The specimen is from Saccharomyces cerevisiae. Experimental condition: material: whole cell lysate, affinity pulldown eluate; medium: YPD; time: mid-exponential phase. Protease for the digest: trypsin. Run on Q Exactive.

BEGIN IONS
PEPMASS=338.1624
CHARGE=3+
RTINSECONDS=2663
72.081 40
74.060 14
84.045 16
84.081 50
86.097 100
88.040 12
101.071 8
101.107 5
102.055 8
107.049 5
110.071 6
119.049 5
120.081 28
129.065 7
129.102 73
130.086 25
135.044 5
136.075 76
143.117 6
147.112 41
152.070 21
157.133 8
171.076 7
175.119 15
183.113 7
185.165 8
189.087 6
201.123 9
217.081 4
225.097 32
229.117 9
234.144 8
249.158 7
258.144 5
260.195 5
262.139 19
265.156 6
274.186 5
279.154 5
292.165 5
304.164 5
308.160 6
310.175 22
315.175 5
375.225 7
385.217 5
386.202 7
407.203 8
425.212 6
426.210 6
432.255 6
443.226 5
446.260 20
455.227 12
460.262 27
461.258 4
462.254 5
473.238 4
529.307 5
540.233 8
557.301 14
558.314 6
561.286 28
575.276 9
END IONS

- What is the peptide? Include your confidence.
  * SHLSDYYK [0.99]

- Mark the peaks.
  - 86.097: Imm-L/I
- 136.075: Imm-Y
- 129.102: y1-H2O
- 84.081: Imm-K-NH3
- 147.112: y1
- 225.097: b2
- 130.086: y1-NH3
- 310.175: y2
- 74.060: y1++
- 88.040: Imm-D
- 455.227: y3-H2O
- 407.203: b4-H2O
- 110.071: Imm-H
- 425.212: b4
- 292.165: y2-H2O
- 101.107: Imm-K
- 473.238: y3

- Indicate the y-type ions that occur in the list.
  y1, y2 and y3.